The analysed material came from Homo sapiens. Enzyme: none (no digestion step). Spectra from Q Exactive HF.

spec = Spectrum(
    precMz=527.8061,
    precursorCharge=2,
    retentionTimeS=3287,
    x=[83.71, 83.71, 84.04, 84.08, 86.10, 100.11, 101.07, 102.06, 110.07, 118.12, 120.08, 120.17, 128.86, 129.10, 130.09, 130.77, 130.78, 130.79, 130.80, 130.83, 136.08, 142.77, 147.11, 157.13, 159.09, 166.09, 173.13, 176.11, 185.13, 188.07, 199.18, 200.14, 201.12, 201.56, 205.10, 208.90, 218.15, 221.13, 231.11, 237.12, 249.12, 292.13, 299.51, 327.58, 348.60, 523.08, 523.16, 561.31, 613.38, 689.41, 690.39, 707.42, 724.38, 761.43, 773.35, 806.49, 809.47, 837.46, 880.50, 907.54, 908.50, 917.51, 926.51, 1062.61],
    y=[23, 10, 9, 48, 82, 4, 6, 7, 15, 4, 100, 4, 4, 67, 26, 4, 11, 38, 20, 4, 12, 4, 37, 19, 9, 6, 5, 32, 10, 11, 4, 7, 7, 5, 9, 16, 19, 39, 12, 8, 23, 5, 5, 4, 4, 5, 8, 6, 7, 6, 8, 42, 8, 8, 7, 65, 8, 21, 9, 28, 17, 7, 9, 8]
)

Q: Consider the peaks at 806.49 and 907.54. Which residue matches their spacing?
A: It works out to 101.05, which fits threonine (T) (residue mass 101.05).

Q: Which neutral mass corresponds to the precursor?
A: Using (m/z − 1.00728) × 2, the mass is 1053.598 Da.

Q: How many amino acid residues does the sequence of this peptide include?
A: 9 residues in total.

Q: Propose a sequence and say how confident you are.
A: FTVGRYLAK (99%)

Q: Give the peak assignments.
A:
- 84.08: imm K-17
- 86.10: imm L/I
- 120.08: imm F
- 129.10: y1-18
- 130.09: y1-17
- 136.08: imm Y
- 147.11: y1
- 157.13: LA-28 internal
- 185.13: LA internal
- 200.14: y2-18
- 201.12: y2-17
- 218.15: y2
- 221.13: a2
- 231.11: b2-18
- 249.12: b2
- 561.31: b5
- 690.39: y6-17
- 707.42: y6
- 724.38: b6
- 806.49: y7
- 809.47: a7
- 837.46: b7
- 880.50: a8
- 907.54: y8
- 908.50: b8